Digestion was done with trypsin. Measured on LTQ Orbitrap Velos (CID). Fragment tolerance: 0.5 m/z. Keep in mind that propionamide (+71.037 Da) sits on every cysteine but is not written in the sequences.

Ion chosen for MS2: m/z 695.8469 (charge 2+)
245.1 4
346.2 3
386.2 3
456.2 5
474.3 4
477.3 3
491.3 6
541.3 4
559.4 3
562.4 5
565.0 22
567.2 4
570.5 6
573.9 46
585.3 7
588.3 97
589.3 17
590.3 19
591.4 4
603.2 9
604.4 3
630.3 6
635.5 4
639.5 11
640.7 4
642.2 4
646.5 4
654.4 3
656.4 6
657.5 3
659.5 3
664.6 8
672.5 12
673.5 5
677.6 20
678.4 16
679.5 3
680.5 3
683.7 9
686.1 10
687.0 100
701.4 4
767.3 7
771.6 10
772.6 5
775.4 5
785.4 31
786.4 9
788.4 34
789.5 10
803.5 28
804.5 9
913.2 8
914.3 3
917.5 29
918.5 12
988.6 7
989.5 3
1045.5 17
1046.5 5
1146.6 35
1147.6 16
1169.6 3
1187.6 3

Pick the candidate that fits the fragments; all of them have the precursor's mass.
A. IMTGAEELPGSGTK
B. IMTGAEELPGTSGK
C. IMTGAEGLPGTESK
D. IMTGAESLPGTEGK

Chosen: D (IMTGAESLPGTEGK). b and y ions matched: 12 for A, 13 for B, 11 for C and 16 for D.

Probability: 99%
Matched peaks: 491.3 [y5+], 588.3 [y6+], 701.4 [y7+], 788.4 [y8+], 917.5 [y9+], 988.6 [y10+], 1045.5 [y11+], 1146.6 [y12+], 573.9 [y12++], 639.5 [y13++], 245.1 [b2+], 346.2 [b3+], 603.2 [b6+], 803.5 [b8+], 1187.6 [b12+], 565.0 [y12-H2O++], 456.2 [b5-H2O+], 585.3 [b6-H2O+], 672.5 [b7-H2O+], 785.4 [b8-H2O+], 1169.6 [b12-H2O+], 775.4 [a8+], 687.0 [prec-H2O++], 589.3 [y6+ M+1], 673.5 [b7-H2O+ M+1], 786.4 [b8-H2O+ M+1], 789.5 [y8+ M+1], 804.5 [b8+ M+1], 918.5 [y9+ M+1], 989.5 [y10+ M+1], 1046.5 [y11+ M+1], 1147.6 [y12+ M+1]